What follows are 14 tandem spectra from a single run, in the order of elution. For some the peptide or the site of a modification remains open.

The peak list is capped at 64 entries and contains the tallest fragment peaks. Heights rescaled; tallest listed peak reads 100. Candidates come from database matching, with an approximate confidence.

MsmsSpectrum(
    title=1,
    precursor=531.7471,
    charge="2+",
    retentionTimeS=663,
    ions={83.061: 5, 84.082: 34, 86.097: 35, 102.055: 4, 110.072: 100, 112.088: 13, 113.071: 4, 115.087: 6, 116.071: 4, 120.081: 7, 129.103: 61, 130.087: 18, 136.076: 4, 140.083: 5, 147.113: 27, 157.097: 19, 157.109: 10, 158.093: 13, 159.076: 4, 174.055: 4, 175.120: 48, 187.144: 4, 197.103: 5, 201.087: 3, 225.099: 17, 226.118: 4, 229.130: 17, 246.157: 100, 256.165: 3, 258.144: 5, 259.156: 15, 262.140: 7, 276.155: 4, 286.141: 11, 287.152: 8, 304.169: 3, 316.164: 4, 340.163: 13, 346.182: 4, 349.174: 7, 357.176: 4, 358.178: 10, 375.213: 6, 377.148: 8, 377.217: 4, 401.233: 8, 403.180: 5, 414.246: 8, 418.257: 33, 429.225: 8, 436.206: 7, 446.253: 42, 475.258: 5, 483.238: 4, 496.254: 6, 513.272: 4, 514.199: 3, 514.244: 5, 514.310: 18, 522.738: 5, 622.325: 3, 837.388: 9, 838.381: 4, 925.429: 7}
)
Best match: HSAW[Dioxidation]ISSDK
Match probability: 70%
Peak assignments:
84.08	imm. K-NH3
86.10	imm. L/I
110.07	imm. H
129.10	y1-H2O
130.09	y1-NH3
147.11	y1
197.10	a2
225.10	b2
262.14	y2
349.17	y3
377.15	internal SAW[Dioxidation]
436.21	y4
522.74	precursor-H2O^2+
925.43	y8

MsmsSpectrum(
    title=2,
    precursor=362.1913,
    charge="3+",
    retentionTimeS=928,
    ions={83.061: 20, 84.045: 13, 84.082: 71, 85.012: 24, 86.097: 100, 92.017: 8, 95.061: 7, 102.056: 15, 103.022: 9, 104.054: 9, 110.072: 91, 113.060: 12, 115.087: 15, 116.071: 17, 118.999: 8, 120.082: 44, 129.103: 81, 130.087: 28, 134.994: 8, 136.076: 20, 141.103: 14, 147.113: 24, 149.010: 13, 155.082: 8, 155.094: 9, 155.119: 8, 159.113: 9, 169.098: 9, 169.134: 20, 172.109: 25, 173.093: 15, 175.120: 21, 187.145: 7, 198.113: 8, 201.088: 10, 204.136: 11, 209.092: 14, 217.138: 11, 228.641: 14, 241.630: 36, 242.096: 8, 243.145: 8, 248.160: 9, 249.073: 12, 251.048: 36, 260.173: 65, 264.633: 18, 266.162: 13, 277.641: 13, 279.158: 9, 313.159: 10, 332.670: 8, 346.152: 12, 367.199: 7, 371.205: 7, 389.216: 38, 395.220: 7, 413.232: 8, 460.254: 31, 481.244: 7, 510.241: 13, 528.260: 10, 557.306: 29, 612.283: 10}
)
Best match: HKFDPAEAR[Methyl]
Match probability: 75%
Next best: HKFDPAE[Methyl]AR (confidence 5%)
Peak assignments for the leading candidate:
84.05	imm. E-H2O
84.08	imm. K-NH3
102.06	imm. E
110.07	imm. H
120.08	imm. F
172.11	y1-NH3
198.11	b3-H2O^2+
243.15	y2-NH3
260.17	y2
264.63	b4^2+
266.16	b2
279.16	y5^2+
313.16	b5^2+
371.21	y3-H2O
389.22	y3
395.22	b3-H2O
413.23	b3
460.25	y4
528.26	b4
557.31	y5

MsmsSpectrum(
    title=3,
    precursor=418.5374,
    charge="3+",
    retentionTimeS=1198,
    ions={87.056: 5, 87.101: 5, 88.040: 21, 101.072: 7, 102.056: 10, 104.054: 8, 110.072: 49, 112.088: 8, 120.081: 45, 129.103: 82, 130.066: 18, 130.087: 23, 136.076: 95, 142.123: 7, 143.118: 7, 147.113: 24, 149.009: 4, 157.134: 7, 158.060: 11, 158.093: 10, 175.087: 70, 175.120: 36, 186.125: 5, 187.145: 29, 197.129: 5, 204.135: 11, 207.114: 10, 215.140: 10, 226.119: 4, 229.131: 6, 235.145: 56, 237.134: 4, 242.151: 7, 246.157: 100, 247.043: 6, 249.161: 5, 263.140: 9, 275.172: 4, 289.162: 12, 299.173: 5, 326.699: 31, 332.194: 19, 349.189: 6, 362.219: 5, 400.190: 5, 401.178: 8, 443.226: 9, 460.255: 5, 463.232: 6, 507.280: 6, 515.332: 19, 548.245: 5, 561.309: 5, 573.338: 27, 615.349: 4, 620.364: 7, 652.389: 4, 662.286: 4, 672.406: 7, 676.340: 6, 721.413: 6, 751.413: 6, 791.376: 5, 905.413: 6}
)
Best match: DKRFEDNW[Oxidation]K
Match probability: 40%
Peak assignments:
87.06	imm. N
88.04	a1
102.06	imm. E
112.09	imm. R-NH3
120.08	imm. F
129.10	y1-H2O
130.09	y1-NH3
147.11	y1
226.12	b2-H2O
349.19	y2
463.23	y3
676.34	b5
791.38	b6
905.41	b7

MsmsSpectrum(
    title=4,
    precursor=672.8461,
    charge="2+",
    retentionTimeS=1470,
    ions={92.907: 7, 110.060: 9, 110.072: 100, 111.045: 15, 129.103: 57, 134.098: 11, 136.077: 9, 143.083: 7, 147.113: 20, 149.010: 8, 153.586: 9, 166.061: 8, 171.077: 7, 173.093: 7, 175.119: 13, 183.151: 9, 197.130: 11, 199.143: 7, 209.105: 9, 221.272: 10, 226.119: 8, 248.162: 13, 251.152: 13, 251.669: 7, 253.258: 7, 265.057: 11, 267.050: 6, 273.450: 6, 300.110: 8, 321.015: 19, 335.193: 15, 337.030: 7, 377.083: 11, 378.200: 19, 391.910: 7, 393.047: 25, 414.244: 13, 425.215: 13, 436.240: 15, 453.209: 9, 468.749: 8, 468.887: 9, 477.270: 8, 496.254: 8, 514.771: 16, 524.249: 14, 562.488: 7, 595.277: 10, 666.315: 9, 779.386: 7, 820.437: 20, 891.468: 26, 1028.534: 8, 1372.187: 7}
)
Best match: SDIHAAALETSTK selected as M+1
Match probability: 99%
PTMs: none
Peak assignments:
110.07	imm. H
129.10	y1-H2O
147.11	y1
248.16	y2
335.19	y3
425.22	a4
436.24	y4
453.21	b4
496.25	b10-H2O^2+
514.77	y10^2+
524.25	b5
595.28	b6
666.32	b7
820.44	y8
891.47	y9
1028.53	y10

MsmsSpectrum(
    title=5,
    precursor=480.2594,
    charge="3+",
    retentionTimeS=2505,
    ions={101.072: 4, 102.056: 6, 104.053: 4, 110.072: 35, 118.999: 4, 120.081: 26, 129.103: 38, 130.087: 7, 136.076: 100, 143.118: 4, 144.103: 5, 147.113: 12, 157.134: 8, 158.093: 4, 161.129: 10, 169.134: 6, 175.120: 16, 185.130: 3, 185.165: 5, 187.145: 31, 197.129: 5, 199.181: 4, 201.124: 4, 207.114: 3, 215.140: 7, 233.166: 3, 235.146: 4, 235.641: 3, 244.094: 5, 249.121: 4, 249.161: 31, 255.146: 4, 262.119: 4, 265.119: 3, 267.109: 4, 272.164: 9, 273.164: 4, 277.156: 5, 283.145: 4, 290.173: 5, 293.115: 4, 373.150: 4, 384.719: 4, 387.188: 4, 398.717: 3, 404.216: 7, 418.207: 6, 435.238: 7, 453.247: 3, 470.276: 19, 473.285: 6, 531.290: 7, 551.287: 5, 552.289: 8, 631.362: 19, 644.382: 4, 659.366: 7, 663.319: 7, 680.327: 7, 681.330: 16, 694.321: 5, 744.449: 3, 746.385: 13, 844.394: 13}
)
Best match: LANEHEIPVYPR selected as M+1
Match probability: 65%
Peak assignments:
102.06	imm. E
110.07	imm. H
136.08	imm. Y
157.13	a2
158.09	y1-NH3
175.12	y1
185.13	b2
255.15	y2-NH3
283.15	b5^2+
418.21	y3-NH3
435.24	y3
631.36	y5
694.32	b6
744.45	y6

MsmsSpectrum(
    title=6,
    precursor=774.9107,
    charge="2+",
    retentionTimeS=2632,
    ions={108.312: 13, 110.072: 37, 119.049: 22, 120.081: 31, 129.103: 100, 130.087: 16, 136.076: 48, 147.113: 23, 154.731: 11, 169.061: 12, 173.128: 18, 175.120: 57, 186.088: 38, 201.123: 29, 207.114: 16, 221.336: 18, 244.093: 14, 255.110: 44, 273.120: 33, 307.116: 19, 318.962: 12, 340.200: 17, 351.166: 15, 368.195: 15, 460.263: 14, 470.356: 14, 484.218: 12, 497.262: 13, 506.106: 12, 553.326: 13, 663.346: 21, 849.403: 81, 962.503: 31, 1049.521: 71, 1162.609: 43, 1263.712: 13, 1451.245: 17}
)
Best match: GQSLLSIGEGESSKR selected as M+1
Match probability: 99%
PTMs: none
Peak assignments:
169.06	b2-NH3
173.13	internal SL-CO
175.12	y1
186.09	b2
201.12	internal SL
244.09	internal GEG
255.11	b3-H2O
273.12	b3
368.20	b4-H2O
663.35	y6
849.40	y8
962.50	y9
1049.52	y10
1162.61	y11

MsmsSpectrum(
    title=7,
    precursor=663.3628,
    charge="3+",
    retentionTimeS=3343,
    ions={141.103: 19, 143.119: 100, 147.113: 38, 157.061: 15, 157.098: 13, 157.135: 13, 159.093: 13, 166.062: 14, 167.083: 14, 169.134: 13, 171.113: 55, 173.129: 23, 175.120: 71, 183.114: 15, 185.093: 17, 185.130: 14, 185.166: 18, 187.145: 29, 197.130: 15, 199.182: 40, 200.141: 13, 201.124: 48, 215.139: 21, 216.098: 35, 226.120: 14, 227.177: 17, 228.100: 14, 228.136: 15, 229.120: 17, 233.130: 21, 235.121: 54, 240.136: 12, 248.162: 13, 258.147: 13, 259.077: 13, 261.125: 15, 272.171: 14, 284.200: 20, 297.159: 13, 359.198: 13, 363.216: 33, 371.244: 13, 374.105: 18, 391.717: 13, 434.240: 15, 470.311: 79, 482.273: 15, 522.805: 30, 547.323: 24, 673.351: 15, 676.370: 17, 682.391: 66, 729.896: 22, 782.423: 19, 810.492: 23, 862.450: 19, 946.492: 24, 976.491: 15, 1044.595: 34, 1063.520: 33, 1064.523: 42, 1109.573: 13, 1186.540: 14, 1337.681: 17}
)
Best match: GLSSAIIDADPHKPDVPVR selected as M+1
Match probability: 99%
PTMs: none
Peak assignments:
143.12	a2
171.11	b2
175.12	y1
240.14	b3-H2O
258.15	b3
359.20	internal LSSA
363.22	internal PHK
371.24	y3
470.31	y4
522.81	y9^2+
673.35	y12^2+
682.39	y6
729.90	y13^2+
810.49	y7
1044.60	y9

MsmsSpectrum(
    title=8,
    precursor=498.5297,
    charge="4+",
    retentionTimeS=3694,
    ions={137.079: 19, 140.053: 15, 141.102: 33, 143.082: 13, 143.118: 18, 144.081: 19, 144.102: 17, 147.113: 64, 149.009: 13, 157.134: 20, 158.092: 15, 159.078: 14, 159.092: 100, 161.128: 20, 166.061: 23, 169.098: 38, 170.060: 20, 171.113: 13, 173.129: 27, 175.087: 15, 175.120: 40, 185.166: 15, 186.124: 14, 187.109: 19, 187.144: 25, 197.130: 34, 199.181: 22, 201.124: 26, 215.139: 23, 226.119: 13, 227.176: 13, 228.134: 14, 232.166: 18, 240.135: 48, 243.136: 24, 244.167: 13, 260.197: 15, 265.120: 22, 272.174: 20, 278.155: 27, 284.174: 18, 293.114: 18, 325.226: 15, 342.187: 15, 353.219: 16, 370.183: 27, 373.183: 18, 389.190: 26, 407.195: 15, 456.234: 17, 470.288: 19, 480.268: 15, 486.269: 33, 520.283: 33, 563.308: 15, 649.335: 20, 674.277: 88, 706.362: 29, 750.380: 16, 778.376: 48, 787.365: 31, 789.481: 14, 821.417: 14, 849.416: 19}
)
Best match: SREIYEAPAAIILHAAHK selected as M+1
Match probability: 99%
PTMs: none
Peak assignments:
147.11	y1
284.17	y2
373.18	b3
486.27	b4
563.31	y5
649.34	b5
750.38	a6
778.38	b6
789.48	y7
821.42	a7
849.42	b7

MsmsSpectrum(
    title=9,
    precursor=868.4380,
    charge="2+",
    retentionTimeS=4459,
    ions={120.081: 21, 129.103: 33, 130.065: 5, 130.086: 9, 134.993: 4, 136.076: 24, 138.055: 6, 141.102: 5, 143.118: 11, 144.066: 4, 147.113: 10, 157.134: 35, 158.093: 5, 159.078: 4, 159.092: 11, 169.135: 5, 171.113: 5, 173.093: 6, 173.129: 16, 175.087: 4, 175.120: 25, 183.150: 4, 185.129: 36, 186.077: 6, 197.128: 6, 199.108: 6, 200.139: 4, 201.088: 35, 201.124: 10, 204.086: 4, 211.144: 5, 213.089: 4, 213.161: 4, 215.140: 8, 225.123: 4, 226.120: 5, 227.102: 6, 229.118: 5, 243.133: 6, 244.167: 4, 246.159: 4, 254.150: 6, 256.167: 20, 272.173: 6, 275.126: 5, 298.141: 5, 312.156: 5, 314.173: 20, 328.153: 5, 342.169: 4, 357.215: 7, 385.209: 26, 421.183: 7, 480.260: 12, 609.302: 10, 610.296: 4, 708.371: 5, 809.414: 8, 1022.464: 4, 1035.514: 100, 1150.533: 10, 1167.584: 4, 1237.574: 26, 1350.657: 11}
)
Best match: AIAELSDPETVEAYAR selected as M+1
Match probability: 99%
PTMs: none
Peak assignments:
136.08	imm. Y
157.13	a2
158.09	y1-NH3
173.09	internal AE-CO
173.13	internal LS-CO
175.12	y1
185.13	b2
199.11	internal PE-CO
201.09	internal AE
201.12	internal LS
213.09	internal DP
215.14	internal EL-CO
225.12	internal EL-H2O
227.10	internal PE
229.12	internal VE
243.13	internal EL
246.16	y2
256.17	b3
314.17	internal IAE
328.15	internal PET
357.22	a4
385.21	b4
480.26	y4
609.30	y5
708.37	y6
809.41	y7
1035.51	y9
1150.53	y10
1237.57	y11
1350.66	y12

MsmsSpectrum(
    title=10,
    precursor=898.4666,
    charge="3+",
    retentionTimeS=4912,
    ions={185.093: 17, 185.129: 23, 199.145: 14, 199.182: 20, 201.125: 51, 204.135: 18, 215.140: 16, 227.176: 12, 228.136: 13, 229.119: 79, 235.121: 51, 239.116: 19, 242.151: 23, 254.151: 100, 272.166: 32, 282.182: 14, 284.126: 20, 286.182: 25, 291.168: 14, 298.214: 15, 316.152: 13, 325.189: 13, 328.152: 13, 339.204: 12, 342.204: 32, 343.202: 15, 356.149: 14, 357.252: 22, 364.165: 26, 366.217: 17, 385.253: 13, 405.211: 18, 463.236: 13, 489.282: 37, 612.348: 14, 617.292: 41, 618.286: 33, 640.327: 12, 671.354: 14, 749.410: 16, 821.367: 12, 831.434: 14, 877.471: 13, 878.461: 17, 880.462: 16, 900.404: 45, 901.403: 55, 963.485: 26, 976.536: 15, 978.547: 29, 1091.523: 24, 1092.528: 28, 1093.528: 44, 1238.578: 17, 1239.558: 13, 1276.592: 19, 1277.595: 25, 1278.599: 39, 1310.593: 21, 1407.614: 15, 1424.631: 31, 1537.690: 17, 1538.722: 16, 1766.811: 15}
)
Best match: VTAILAGTTVDLLNGDEEMHNIHTK selected as M+1
Match probability: 90%
PTMs: none
Peak assignments:
201.13	b2
242.15	internal LAG
254.15	b3-H2O
272.17	b3
298.21	internal AIL
316.15	internal TVD
342.20	internal DLL
343.20	internal LAGT
357.25	a4
385.25	b4
612.35	y5
618.29	y10-H2O^2+
749.41	y6
880.46	y7
1310.59	y11
1407.61	y12-NH3
1424.63	y12
1537.69	y13

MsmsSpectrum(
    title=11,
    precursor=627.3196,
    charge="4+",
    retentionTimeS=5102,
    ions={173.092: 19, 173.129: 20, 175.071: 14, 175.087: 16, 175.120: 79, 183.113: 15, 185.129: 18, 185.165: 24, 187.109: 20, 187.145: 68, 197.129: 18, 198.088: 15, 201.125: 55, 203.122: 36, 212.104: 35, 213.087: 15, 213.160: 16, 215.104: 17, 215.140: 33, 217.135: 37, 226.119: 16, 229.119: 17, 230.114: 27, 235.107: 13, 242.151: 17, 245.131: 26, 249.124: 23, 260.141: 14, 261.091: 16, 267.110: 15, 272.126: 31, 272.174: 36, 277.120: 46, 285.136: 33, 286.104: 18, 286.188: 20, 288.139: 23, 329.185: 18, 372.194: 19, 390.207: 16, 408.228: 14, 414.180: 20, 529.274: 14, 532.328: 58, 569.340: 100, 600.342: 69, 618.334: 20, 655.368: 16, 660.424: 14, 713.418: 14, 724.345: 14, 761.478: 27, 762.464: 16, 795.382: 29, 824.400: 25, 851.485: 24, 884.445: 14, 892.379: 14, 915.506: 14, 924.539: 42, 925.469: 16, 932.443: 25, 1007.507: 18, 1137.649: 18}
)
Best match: SSEMVDKDLGSAFGGVYTKPFLR selected as M+2
Match probability: 90%
PTMs: none
Peak assignments:
175.07	b2
175.12	y1
286.10	b3-H2O
532.33	y4
660.42	y5
761.48	y6
892.38	b8
924.54	y7
1137.65	y10

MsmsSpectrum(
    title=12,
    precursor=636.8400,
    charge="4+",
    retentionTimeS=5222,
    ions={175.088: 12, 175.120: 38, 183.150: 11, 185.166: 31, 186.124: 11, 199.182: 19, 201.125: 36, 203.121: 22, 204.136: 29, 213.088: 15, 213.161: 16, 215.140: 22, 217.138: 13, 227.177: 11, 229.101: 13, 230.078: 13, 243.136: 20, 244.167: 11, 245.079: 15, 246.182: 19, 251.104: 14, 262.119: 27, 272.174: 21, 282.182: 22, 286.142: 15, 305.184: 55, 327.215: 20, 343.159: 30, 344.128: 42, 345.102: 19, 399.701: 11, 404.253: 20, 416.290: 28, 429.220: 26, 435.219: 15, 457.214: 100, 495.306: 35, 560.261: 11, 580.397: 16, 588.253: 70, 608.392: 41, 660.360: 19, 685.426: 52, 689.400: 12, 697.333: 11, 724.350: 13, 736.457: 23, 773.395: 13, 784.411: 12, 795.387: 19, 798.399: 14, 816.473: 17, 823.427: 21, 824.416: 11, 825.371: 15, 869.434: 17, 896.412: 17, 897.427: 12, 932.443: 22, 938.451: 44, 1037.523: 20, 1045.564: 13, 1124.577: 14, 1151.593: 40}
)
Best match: GIRPALQADGGDIELVDYEDGIVK selected as M+1
Match probability: 90%
PTMs: none
Peak assignments:
230.08	internal DGG
246.18	y2
282.18	internal PAL
286.14	internal GDI
327.22	b3
404.25	b8^2+
416.29	y4
495.31	b5
580.40	a6
608.39	b6
660.36	y6
736.46	b7
823.43	y7
938.45	y8
1037.52	y9
1151.59	b12

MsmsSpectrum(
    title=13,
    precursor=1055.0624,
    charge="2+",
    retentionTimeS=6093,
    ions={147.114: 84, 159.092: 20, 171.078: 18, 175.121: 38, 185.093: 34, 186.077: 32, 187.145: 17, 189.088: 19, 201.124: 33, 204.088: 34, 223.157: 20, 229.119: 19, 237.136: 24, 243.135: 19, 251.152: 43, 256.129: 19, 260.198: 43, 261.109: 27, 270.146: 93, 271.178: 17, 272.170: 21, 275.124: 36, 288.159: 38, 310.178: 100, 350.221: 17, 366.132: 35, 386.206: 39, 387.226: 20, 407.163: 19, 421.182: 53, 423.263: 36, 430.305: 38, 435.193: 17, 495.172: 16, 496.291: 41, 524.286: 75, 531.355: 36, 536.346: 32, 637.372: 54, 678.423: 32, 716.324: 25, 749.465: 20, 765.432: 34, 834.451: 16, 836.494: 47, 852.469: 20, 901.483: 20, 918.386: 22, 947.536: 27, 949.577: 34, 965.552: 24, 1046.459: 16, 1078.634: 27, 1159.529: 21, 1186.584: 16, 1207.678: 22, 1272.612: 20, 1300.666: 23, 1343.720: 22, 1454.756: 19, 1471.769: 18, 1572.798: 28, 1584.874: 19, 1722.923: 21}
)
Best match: STVVHLQSLLESYDLLYK selected as M+1
Match probability: 90%
PTMs: none
Peak assignments:
147.11	y1
171.08	b2-H2O
189.09	b2
201.12	internal TV
223.16	internal HL-CO
229.12	internal DL
237.14	internal VH
243.14	internal LE
251.15	internal HL
270.15	b3-H2O
288.16	b3
310.18	y2
350.22	internal VHL
366.13	internal SYD
387.23	b4
423.26	y3
496.29	a5
524.29	b5
536.35	y4
637.37	b6
765.43	b7
834.45	b8-H2O
852.47	b8
901.48	y7
947.54	b9-H2O
965.55	b9
1078.63	b10
1207.68	b11
1343.72	y11
1454.76	y12-NH3
1471.77	y12
1572.80	b14
1584.87	y13

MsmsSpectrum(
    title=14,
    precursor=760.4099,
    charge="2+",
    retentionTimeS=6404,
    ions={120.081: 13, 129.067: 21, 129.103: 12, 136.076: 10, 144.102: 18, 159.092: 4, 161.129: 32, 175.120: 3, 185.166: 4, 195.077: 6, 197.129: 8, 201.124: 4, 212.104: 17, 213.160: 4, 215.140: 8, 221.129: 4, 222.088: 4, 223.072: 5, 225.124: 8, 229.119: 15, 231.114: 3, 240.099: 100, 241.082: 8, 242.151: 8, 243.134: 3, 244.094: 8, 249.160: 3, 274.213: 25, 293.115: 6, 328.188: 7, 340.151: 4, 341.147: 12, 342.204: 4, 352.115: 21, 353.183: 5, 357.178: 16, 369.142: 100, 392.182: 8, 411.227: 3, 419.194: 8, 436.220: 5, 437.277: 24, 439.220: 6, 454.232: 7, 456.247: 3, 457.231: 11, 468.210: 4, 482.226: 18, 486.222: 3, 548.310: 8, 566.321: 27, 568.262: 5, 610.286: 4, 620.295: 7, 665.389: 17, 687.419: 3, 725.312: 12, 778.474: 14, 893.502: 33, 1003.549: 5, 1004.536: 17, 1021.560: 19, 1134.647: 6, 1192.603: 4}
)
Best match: not identified

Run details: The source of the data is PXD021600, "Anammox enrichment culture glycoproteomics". The study covers Candidatus Kuenenia stuttgartensis and Candidatus Brocadia sapporoensis. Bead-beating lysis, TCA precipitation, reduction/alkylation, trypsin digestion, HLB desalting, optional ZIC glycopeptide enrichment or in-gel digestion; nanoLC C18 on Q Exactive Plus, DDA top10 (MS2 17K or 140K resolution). The sample: material: enrichment culture biomass. Protein digestion was performed with trypsin. Dissociation method: HCD.